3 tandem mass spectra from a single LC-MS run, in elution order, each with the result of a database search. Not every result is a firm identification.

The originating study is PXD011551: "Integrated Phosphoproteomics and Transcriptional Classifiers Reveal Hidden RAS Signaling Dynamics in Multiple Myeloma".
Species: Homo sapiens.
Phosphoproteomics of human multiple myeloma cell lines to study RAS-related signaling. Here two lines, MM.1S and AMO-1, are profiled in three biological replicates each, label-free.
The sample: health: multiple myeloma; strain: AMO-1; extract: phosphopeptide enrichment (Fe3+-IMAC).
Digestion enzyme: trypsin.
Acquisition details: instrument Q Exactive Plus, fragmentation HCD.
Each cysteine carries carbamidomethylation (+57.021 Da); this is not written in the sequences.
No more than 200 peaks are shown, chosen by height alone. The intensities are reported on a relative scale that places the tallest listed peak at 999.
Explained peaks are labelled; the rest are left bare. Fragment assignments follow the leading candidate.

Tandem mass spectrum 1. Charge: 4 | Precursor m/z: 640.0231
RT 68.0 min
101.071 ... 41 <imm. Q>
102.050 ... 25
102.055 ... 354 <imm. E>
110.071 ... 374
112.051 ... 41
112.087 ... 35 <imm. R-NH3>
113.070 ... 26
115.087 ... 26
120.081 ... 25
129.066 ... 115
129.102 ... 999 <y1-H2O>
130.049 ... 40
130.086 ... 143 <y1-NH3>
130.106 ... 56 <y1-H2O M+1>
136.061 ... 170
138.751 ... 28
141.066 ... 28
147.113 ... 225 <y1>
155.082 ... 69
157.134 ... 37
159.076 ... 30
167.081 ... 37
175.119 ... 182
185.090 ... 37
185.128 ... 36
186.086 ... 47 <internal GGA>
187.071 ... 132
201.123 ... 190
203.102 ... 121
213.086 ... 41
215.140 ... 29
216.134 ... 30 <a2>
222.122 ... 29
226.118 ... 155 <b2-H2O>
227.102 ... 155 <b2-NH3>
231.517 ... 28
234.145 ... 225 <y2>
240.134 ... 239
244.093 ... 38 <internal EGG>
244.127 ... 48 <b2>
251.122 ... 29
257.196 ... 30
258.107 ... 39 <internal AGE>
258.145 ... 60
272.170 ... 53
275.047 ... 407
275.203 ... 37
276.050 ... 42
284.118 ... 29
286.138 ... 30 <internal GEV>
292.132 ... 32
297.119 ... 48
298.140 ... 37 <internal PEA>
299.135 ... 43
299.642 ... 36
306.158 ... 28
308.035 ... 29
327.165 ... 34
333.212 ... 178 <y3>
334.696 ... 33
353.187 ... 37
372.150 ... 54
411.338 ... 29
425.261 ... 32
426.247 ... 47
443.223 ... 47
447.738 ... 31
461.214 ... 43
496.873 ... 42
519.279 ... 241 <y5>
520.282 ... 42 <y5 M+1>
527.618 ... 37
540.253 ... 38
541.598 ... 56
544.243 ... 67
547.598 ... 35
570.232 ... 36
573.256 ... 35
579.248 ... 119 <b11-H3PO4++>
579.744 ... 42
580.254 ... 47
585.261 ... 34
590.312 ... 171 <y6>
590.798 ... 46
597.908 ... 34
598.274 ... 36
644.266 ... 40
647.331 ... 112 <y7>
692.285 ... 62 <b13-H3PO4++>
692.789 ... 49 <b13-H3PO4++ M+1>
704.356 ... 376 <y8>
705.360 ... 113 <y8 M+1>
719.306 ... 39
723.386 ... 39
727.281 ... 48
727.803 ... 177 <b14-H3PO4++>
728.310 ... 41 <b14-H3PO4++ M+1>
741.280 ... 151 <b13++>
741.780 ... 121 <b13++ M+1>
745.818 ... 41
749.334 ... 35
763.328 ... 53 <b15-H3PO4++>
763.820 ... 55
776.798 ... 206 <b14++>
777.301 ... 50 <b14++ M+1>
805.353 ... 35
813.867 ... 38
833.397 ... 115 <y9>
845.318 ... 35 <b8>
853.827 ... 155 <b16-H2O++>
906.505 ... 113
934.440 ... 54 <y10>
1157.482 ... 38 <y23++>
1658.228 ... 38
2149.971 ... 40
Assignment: KDQGDGEDSRS[Phospho]PEAATEGGAGEVSK (likely); alternatively KDQGDGEDS[Phospho]RSPEAATEGGAGEVSK (unlikely)

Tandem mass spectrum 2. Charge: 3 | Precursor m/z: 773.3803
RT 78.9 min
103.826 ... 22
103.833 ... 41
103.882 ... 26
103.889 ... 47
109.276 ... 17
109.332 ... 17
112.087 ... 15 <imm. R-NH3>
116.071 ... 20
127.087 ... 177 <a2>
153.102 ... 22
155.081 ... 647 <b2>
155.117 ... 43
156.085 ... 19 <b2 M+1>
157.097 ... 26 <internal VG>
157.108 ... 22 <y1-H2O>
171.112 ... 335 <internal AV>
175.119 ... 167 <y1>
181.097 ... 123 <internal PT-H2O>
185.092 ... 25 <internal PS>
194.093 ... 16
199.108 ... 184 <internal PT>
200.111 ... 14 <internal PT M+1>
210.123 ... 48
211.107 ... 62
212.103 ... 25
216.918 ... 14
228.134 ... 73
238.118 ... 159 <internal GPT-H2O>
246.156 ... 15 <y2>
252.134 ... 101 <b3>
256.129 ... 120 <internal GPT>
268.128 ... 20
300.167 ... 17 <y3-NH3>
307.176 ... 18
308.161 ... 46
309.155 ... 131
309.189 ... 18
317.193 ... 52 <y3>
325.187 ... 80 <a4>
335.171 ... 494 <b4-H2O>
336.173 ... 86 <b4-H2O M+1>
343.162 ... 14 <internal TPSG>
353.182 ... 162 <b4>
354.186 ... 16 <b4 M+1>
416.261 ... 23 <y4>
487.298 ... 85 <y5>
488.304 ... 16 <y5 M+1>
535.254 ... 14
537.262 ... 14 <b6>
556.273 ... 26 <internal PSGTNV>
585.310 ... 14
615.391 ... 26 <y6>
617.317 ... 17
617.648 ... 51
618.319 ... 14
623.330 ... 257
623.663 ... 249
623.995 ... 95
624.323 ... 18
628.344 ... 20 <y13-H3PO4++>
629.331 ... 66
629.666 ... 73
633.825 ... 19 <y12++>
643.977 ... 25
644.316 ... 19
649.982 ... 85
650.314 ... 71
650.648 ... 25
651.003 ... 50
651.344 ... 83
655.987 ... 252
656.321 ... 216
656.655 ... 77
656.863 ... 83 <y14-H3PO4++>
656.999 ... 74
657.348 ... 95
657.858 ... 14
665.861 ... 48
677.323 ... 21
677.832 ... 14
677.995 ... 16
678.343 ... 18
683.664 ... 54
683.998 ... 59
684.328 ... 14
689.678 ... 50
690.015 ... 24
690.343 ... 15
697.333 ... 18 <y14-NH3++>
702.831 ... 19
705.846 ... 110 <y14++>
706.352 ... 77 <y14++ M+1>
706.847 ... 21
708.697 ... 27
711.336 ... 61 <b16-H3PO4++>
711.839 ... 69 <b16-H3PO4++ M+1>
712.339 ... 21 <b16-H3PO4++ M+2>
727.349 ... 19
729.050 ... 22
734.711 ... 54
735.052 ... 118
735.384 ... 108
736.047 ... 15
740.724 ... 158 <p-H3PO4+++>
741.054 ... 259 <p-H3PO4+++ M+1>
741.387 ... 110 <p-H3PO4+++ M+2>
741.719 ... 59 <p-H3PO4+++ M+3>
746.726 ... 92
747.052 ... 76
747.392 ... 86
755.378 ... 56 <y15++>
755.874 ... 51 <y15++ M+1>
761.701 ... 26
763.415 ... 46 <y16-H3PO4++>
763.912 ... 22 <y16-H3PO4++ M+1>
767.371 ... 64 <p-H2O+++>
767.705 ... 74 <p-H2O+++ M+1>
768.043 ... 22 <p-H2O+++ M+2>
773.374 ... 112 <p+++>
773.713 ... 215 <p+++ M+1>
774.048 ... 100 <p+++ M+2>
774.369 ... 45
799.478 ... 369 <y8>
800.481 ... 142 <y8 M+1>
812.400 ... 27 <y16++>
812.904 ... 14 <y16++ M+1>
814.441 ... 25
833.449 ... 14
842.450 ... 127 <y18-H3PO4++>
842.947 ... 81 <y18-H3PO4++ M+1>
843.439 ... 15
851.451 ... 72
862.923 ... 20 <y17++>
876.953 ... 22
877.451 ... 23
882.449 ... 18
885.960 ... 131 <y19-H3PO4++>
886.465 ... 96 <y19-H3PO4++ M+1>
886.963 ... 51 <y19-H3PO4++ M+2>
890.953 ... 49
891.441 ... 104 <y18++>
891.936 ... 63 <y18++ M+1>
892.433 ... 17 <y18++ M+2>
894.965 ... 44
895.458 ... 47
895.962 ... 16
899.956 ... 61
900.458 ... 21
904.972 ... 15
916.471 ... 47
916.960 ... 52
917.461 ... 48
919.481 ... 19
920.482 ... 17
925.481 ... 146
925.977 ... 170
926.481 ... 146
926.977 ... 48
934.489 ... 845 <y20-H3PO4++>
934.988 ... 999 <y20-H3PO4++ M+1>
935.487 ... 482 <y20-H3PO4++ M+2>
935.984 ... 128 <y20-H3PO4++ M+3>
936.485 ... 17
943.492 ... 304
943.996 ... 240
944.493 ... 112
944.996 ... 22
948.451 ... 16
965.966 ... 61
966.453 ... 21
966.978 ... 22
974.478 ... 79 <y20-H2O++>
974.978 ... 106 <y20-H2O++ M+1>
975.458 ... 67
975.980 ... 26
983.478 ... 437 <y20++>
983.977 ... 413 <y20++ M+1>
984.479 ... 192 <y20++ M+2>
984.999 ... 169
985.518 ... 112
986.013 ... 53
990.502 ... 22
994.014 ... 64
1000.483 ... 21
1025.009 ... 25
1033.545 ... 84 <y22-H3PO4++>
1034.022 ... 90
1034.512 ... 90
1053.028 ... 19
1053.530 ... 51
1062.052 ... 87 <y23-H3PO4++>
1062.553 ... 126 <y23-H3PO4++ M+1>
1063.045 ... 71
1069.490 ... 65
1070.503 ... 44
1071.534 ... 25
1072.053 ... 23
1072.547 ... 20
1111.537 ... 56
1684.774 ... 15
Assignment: PGPTPSGTNVGSSGRS[Phospho]PSKAVAAR (probable); alternatively PGPTPSGTNVGS[Phospho]SGRSPSKAVAAR (unlikely)

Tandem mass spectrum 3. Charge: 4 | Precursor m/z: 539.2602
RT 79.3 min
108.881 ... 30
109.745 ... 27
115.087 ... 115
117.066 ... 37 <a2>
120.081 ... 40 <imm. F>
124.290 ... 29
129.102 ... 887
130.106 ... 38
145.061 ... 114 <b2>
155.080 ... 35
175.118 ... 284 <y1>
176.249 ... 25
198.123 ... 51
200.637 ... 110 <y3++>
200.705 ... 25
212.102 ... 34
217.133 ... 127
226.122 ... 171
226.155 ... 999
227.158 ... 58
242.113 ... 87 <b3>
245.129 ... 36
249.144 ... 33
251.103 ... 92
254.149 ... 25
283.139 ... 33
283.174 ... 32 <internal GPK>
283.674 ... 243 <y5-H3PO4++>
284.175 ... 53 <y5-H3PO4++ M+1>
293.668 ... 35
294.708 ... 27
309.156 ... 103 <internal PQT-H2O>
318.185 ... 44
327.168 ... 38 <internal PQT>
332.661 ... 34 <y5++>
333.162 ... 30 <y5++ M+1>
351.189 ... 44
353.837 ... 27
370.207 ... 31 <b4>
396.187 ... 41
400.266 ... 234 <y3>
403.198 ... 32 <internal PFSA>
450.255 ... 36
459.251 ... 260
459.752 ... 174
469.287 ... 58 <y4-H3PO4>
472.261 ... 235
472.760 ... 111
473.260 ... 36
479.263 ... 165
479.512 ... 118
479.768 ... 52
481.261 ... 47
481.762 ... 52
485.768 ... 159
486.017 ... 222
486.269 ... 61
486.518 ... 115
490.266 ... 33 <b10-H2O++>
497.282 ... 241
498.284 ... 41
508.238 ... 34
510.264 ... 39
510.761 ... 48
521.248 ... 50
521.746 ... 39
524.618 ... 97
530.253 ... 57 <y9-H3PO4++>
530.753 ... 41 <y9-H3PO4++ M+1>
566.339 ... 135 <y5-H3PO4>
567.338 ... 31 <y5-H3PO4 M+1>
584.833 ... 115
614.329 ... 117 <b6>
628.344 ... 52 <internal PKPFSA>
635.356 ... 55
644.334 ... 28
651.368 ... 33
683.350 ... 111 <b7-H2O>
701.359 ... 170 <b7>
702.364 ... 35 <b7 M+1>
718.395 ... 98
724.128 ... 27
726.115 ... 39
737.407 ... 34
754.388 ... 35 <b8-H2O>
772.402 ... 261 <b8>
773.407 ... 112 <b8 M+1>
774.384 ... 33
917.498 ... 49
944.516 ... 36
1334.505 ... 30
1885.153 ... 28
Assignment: SGPKPFSAPKPQTS[Phospho]PS[Phospho]PKR (probable); alternatively SGPKPFSAPKPQT[Phospho]SPS[Phospho]PKR (unlikely)